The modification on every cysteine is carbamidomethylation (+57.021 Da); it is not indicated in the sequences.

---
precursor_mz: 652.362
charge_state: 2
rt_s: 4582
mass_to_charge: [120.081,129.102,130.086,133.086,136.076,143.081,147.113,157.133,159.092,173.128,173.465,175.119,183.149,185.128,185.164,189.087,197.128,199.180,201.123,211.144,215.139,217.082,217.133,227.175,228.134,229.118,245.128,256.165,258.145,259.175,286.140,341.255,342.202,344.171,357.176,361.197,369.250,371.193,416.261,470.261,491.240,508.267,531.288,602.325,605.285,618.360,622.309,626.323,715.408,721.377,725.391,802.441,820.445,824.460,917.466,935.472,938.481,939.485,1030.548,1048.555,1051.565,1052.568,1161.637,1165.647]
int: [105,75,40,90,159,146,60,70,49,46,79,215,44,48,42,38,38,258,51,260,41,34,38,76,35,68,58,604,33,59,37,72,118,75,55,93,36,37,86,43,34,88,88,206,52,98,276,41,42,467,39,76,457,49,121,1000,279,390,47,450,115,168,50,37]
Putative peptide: AALIDVVNFWR
Posterior probability: 99%
Chemical formula: C62H94N16O15; Theoretical neutral mass: 1302.7085 Da; Bond coverage: 9 of 10; Precursor neutral mass: 1302.709 Da; Residues whose order the peaks leave open: none
Peaks accounted for:
m/z 935.472: y7
m/z 256.165: b3
m/z 721.377: y5
m/z 820.445: y6
m/z 1048.555: y8
m/z 622.309: y4
m/z 199.180: int. LI-CO
m/z 175.119: y1
m/z 143.081: b2
m/z 917.466: y7-H2O
m/z 342.202: int. LID
m/z 120.081: Imm-F
m/z 361.197: y2
m/z 508.267: y3
m/z 227.175: int. LI
m/z 344.171: y2-NH3
m/z 341.255: a4
m/z 157.133: int. AL-CO
m/z 229.118: int. ID
m/z 605.285: y4-NH3
m/z 201.123: int. ID-CO
m/z 1161.637: y9
m/z 159.092: Imm-W
m/z 185.128: int. AL
m/z 1030.548: y8-H2O
m/z 369.250: b4
m/z 491.240: y3-NH3

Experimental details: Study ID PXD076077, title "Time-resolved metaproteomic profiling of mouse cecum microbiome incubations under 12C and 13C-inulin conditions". Enzyme used for proteolysis: trypsin. For these measurements the instrument was Orbitrap Fusion and fragmentation was done by HCD.